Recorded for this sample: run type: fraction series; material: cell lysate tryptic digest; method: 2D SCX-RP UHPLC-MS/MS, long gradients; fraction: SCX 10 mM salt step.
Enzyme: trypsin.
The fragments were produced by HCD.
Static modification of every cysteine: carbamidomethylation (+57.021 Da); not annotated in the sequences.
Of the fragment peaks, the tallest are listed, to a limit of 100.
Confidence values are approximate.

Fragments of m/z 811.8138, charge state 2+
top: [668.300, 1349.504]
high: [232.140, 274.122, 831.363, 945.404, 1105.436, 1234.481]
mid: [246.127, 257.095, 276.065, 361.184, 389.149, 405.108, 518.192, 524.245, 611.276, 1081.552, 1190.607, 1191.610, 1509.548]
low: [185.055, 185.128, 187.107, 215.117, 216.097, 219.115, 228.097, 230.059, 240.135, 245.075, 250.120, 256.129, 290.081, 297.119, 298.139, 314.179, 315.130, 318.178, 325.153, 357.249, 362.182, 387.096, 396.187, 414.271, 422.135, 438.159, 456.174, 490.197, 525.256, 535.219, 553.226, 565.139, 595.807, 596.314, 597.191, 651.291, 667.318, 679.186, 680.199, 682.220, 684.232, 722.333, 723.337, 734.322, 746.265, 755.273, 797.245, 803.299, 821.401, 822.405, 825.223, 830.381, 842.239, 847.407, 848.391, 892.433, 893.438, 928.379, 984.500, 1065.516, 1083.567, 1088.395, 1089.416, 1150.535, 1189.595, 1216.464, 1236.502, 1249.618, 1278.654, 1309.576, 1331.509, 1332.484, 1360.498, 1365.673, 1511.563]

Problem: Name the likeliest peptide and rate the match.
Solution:
#1 ICDECNYGSYQ[Deamidated]GR - 99%

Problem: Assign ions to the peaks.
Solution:
1349.504 y11
668.300 y6
1105.436 y9
945.404 y8
831.363 y7
274.122 b2
1234.481 y10
232.140 y2
405.108 int(CDE)
276.065 int(CD)
389.149 b3
611.276 y5
524.245 y4
361.184 y3
1509.548 y12
246.127 a2
518.192 b4
1332.484 y11-NH3
1216.464 y10-H2O
755.273 y12²⁺
565.139 int(CDEC)
490.197 a4
290.081 int(EC)
928.379 y8-NH3
1331.509 y11-H2O
553.226 y9²⁺
245.075 int(DE)
746.265 y12-H2O²⁺
803.299 prec-NH3²⁺
387.096 int(CDE-H2O)